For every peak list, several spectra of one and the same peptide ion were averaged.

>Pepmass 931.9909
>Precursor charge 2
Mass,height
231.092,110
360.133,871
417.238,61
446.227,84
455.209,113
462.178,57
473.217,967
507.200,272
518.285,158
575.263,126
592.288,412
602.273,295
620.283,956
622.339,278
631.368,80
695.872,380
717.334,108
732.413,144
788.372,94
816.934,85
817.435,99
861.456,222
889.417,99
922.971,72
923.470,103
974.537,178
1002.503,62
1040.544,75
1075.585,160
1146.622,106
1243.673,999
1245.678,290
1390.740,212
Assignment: TEEIFPATLETITNVGK
Probability correct: 99%
Mods: none
Chemical formula: C83H135N19O29
Intensity explained: 89%
Cleavages seen: 12 of 16
Residues the ladder does not order: T1-E2, N14-K17
Ion assignments: {"b2": 231.092, "b3": 360.133, "y4": 417.238, "b4-H2O": 455.209, "b4": 473.217, "y5": 518.285, "a5": 592.288, "b5-H2O": 602.273, "b5": 620.283, "y12++": 622.339, "y6": 631.368, "y13++": 695.872, "b6": 717.334, "y7": 732.413, "b7": 788.372, "y15++": 816.934, "y15++ isotope": 817.435, "y8": 861.456, "b8": 889.417, "precursor-H2O++": 922.971, "precursor-NH3++": 923.470, "y9": 974.537, "b9": 1002.503, "y10": 1075.585, "y11": 1146.622, "y12": 1243.673, "y13": 1390.740}

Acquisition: The sample under study is from Zea mays. For these spectra the fragmentation method was CID.